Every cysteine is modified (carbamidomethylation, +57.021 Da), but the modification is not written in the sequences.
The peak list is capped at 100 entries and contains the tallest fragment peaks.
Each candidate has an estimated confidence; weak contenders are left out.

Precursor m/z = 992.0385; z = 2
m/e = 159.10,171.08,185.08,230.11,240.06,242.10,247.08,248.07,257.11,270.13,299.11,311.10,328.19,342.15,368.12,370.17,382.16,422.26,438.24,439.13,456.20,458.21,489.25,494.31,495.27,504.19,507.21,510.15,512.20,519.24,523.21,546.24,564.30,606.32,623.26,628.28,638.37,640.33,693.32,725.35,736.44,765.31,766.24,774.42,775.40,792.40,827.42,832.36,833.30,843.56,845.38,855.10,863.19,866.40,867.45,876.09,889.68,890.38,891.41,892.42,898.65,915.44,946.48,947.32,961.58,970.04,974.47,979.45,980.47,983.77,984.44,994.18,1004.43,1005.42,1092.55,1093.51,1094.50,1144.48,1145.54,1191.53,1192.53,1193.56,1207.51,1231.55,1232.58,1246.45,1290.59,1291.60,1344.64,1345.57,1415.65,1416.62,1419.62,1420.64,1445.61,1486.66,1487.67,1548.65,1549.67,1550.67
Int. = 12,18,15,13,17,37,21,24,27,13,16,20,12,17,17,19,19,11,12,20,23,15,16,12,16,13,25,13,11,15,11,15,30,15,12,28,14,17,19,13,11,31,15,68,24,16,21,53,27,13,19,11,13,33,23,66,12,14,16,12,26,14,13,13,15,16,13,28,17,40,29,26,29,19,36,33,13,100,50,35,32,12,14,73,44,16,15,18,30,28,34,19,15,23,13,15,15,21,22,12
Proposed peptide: GLQK[Label:13C(6)15N(2)]EEVVLLTHGDSVDK[Label:13C(6)15N(2)]
ID confidence: 0.99
Alternatives: -
Modified residues: a heavy SILAC label on K4 and a heavy SILAC label on K18 | Molecular formula: C73[13C]12H143N19[15N]4O30 | Precursor error: -1.5 ppm | Protein: GMP synthase [glutamine-hydrolyzing] (GMPS, P49915) | Residues: 142-159 | Observed mass: 1982.062 Da | Residues whose order the peaks leave open: G1-L2, G13-D14, S15-V16, D17-K18
Annotation:
b2 171.08
y2 270.13
b3 299.11
y4-H2O 438.24
y4 456.20
b5-H2O 546.24
b5 564.30
y6 628.28
b6 693.32
y7 765.31
y7 isotope 766.24
b7-H2O 774.42
b7 792.40
y8 866.40
y8 isotope 867.45
b8 891.41
b8 isotope 892.42
y9 979.45
y9 isotope 980.47
y10 1092.55
y11 1191.53
y11 isotope 1192.53
y12 1290.59
y13 1419.62
y14 1548.65
y14 isotope 1549.67

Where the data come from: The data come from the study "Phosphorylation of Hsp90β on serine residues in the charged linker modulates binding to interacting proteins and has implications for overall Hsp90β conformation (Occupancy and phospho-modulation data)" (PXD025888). The origin of the sample is Homo sapiens. The instrument used was Orbitrap Fusion. The fragment scans are low resolution (about ±0.5 m/z).